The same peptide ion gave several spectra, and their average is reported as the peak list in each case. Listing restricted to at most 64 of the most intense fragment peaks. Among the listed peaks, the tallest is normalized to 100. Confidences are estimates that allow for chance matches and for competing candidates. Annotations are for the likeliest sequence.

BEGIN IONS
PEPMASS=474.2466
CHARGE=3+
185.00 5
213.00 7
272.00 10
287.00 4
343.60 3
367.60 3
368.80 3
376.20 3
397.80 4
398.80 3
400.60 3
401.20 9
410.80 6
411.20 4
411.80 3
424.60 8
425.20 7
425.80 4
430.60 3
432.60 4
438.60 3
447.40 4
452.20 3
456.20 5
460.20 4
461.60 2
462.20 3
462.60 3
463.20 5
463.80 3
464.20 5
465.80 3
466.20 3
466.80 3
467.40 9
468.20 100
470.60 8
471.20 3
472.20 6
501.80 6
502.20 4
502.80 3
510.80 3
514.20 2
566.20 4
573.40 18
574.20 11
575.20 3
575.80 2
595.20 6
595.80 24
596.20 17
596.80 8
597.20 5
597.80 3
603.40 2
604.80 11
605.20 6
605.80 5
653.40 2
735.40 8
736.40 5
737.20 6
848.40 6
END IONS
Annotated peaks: 272.00 = y2; 401.20 = y3; 472.20 = y4; 573.40 = y5; 604.80 = y10^2+; 376.20 = b3; 735.40 = b6; 848.40 = b7; 595.80 = y10-H2O^2+; 468.20 = parent-H2O^3+
Peptide: VLYAC(cam)QLTAEPR
Probability: 99%
Runners-up: none
Bond coverage: 7 of 11
Protein: Elongation factor 2b (eef2b, Q6P3J5)
Residues: 728-739
Stretches of unproven order: V1-L2, A4-Q6, P11-R12

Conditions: Sample: Danio rerio. The experiment used CID for fragmentation. MS2 resolution: low (0.5 m/z tolerance).